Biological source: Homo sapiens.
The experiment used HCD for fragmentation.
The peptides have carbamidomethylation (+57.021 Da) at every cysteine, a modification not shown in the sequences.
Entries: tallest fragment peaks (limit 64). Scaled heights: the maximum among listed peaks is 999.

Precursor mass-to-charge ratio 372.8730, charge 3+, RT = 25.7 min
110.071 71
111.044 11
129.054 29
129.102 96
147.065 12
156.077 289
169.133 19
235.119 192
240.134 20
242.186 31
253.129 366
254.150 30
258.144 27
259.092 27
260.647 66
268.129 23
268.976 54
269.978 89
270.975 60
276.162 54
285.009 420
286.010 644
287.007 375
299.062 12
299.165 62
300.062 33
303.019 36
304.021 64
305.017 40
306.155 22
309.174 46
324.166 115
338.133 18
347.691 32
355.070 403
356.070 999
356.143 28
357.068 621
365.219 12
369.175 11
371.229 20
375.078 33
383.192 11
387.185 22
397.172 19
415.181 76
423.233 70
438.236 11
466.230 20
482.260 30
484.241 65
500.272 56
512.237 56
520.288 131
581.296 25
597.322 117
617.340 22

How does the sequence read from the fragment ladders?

The precursor, m/z 372.8730 with charge state 3+, has neutral mass 1115.597 Da.

From a start of water plus a proton (19.018), the y ions read from the C-terminal end:
y1 156.077: +137.059 = H
y2 253.129: +97.052 = P
y3 324.166: +71.037 = A
y4 423.233: +99.067 = V
y5 520.288: +97.055 = P
y6 617.340: +97.052 = P
Remainder from the last y ion to MH+: 499.26 = an unread stretch

The b ions, taken from the N-terminus, build up from a proton (1.007):
b2 242.186: +241.179 = maybe K + L/I; order not shown
b3 371.229: +129.043 = E
b4 500.272: +129.043 = E
b5 597.322: +97.050 = P

Reading, N- to C-terminus: [241.179]EEPPVAPH (unresolved stretches are given as masses).

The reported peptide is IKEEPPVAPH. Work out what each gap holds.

- IK: calculated 241.179, observed 241.179
Total: 1115.598 Da calculated, 1115.597 Da from the precursor.

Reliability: 99%
Assignments:
H immonium	110.07
y1	156.08
y2-H2O	235.12
b2	242.19
y2	253.13
y5++	260.65
b5++	299.17
y3-H2O	306.16
y6++	309.17
y3	324.17
internal EEP-H2O	338.13
b6++	347.69
internal EEP	356.14
internal PPVA	365.22
internal KEE-H2O	369.18
b3	371.23
internal KEE	387.19
y4	423.23
b4-H2O	482.26
internal KEEP	484.24
b4	500.27
y5	520.29
b5	597.32
y6	617.34